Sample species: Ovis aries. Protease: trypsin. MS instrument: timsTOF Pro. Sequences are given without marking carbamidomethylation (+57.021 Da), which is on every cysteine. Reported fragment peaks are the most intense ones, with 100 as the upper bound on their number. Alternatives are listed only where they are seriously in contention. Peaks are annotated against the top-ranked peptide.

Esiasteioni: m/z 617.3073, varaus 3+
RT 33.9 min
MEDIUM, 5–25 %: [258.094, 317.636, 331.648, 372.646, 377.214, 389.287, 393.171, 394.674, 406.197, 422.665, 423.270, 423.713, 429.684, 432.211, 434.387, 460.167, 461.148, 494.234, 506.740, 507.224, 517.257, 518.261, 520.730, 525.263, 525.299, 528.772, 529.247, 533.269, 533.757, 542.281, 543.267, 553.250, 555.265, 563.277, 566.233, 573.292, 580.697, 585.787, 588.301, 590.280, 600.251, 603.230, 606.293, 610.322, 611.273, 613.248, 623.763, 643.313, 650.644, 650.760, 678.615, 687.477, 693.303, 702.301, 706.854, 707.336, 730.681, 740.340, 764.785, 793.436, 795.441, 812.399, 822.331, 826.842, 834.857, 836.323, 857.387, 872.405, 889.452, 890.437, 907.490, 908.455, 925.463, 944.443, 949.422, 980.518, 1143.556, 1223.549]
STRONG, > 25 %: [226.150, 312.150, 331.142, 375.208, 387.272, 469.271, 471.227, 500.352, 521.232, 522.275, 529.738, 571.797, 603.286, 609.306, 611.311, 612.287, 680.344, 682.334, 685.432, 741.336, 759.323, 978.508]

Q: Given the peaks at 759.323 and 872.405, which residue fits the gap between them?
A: The difference is 113.082, which corresponds to leucine or isoleucine (L/I), residue mass 113.084.

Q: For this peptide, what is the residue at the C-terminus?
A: M (methionine).

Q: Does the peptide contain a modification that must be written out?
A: None.

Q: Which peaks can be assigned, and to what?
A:
m/z 375.208: y3
m/z 522.275: y4
m/z 609.306: y5
m/z 680.344: y6
m/z 793.436: y7
m/z 978.508: y9
m/z 471.227: b4
m/z 702.301: b6
m/z 759.323: b7
m/z 872.405: b8
m/z 529.247: b10 2+
m/z 585.787: b11 2+
m/z 889.452: y8-H2O
m/z 890.437: y8-NH3
m/z 520.730: b10-NH3 2+
m/z 611.311: prec-H2O 3+
m/z 925.463: prec 2+
m/z 331.142: internal CGI
m/z 521.232: b10-NH3 2+ isotope

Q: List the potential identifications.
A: NKNNACGIANLASFPKM
Confidence in the match: 99%

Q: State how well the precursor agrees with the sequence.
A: m/z calculated: 617.3064. Resulting error: +1.4 ppm.

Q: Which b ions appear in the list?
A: b4, b6, b7, b8, b10 and b11.

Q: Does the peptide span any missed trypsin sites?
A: Count: 2. Location: after K2 and K16.